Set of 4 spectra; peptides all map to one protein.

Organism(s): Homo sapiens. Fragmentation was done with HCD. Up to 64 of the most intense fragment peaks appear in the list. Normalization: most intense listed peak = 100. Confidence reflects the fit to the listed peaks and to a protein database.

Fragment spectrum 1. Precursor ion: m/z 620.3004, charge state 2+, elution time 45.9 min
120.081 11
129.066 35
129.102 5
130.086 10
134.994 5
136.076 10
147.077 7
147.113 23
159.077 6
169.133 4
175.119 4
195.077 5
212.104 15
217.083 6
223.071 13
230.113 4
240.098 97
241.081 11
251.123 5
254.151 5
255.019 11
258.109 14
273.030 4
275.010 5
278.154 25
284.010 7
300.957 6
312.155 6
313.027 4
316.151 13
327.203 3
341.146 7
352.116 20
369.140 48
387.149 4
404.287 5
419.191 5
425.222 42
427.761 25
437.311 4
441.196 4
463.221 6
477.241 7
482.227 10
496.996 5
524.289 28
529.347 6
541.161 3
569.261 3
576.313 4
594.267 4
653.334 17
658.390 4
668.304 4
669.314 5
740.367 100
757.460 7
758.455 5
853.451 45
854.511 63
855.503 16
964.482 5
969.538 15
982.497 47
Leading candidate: EQELSEVFMK [99%]
What each peak is: 120.081 (immonium F), 129.102 (y1-H2O), 130.086 (y1-NH3), 147.113 (y1), 217.083 (SE internal), 230.113 (a2), 240.098 (b2-H2O), 241.081 (b2-NH3), 258.109 (b2), 278.154 (y2), 316.151 (SEV internal), 369.140 (b3-H2O), 387.149 (b3), 425.222 (y3), 463.221 (SEVF internal), 482.227 (b4-H2O), 524.289 (y4), 569.261 (b5-H2O), 653.334 (y5), 740.367 (y6), 853.451 (y7), 964.482 (y8-H2O), 982.497 (y8)

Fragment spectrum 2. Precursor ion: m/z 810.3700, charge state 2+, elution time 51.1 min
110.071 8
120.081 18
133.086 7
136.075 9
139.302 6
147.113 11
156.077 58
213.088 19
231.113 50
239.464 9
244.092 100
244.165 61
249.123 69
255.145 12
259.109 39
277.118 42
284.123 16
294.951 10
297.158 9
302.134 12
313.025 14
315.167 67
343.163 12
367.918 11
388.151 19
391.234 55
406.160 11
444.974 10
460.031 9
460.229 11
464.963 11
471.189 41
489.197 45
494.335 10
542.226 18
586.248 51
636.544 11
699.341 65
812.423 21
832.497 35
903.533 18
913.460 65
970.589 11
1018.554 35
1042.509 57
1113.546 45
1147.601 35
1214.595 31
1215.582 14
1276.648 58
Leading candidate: EFETAETLLN[Deamidated]SEVH [90%]
What each peak is: 110.071 (immonium H), 120.081 (immonium F), 156.077 (y1), 249.123 (a2), 255.145 (y2), 259.109 (b2-H2O), 277.118 (b2), 284.123 (ETA-H2O internal), 302.134 (ETA internal), 388.151 (b3-H2O), 406.160 (b3), 489.197 (b4-H2O), 586.248 (y5), 699.341 (y6), 812.423 (y7), 913.460 (y8), 1042.509 (y9), 1113.546 (y10), 1214.595 (y11)

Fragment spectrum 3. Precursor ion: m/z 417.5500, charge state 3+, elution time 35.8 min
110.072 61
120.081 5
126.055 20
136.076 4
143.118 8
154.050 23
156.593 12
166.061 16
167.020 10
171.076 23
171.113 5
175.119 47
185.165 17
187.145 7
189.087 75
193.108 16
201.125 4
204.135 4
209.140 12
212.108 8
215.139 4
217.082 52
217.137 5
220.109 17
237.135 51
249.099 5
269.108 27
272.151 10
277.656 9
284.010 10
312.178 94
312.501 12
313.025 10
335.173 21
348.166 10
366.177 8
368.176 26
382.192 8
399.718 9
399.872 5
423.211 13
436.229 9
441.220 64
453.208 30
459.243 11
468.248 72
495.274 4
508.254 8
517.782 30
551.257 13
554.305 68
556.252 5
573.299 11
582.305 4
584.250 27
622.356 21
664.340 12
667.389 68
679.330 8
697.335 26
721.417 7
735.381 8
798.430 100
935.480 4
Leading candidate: SEVHMLLEHR [99%]
What each peak is: 110.072 (immonium H), 156.593 (y2 2+), 175.119 (y1), 189.087 (a2), 209.140 (VH-CO internal), 212.108 (y3-H2O 2+), 217.082 (b2), 237.135 (VH internal), 269.108 (HM internal), 277.656 (y4 2+), 312.178 (y2), 312.501 (y7 3+), 348.166 (EVH-H2O internal), 366.177 (EVH internal), 368.176 (VHM internal), 382.192 (HML internal), 399.718 (y6 2+), 423.211 (y3-H2O), 441.220 (y3), 453.208 (b4), 459.243 (y7-H2O 2+), 468.248 (y7 2+), 495.274 (HMLL internal), 517.782 (y8 2+), 554.305 (y4), 556.252 (a5), 573.299 (y9-H2O 2+), 582.305 (y9 2+), 584.250 (b5), 667.389 (y5), 679.330 (b6-H2O), 697.335 (b6), 798.430 (y6), 935.480 (y7)

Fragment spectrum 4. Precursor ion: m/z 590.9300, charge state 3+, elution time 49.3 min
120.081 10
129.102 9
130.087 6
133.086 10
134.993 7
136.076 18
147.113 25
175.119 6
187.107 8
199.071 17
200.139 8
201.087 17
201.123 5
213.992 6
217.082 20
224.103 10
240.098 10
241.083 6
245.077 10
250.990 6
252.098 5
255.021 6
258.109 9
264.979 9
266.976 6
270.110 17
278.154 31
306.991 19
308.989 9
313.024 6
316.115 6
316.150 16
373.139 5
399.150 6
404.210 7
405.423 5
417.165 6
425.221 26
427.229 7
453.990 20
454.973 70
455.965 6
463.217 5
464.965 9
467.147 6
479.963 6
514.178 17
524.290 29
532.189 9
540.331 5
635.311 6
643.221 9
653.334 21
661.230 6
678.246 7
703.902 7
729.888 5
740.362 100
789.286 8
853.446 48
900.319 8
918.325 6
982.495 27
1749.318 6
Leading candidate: ESAEDEQELSEVFMK [99%]
What each peak is: 120.081 (immonium F), 129.102 (y1-H2O), 130.087 (y1-NH3), 147.113 (y1), 199.071 (b2-H2O), 201.087 (AE internal), 201.123 (LS internal), 217.082 (b2), 240.098 (EQ-H2O internal), 245.077 (ED internal), 258.109 (EQ internal), 270.110 (b3-H2O), 278.154 (y2), 316.115 (AED internal), 316.150 (SEV internal), 399.150 (b4-H2O), 417.165 (b4), 425.221 (y3), 427.229 (y7 2+), 463.217 (SEVF internal), 514.178 (b5-H2O), 524.290 (y4), 532.189 (b5), 635.311 (y5-H2O), 643.221 (b6-H2O), 653.334 (y5), 661.230 (b6), 740.362 (y6), 789.286 (b7), 853.446 (y7), 900.319 (b8-H2O), 918.325 (b8), 982.495 (y8)

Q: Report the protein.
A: DNA-directed RNA polymerase II subunit RPB4 (POLR2D, O15514).

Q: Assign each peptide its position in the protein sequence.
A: EFETAETLLNSEVH (25-38), SEVHMLLEHR (35-44), ESAEDEQELSEVFMK (49-63), EQELSEVFMK (54-63).

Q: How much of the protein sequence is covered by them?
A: The coverage comes to 35 of 142 residues, or 25%.